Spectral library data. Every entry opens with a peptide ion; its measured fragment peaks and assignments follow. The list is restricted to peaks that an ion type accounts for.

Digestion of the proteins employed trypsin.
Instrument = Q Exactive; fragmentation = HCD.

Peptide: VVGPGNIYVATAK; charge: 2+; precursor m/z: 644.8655
(127.09; 31) <int(GP-CO)>,(129.10; 78) <y1-H2O+>,(130.09; 40) <y1-NH3+>,(136.08; 26) <imm(Y)>,(147.11; 69) <y1+>,
(155.08; 29) <int(GP)>,(171.15; 100) <a2+>,(199.14; 29) <b2+>,(200.14; 12) <y2-H2O+>,(201.12; 14) <y2-NH3+>,
(212.10; 10) <int(GPG)>,(218.15; 12) <y2+>,(269.12; 23) <int(PGN)>,(319.20; 16) <y3+>,(326.15; 11) <int(GPGN)>,
(372.22; 5) <y4-H2O+>,(382.21; 6) <int(PGNI)>,(390.23; 28) <y4+>,(489.31; 29) <y5+>,(517.29; 21) <y10++>,
(545.80; 5) <y11++>,(652.36; 75) <y6+>,(765.44; 21) <y7+>,(879.48; 15) <y8+>,(936.52; 35) <y9+>,
(1033.56; 12) <y10+>,(1090.59; 46) <y11+>
Confidence in the match: 99%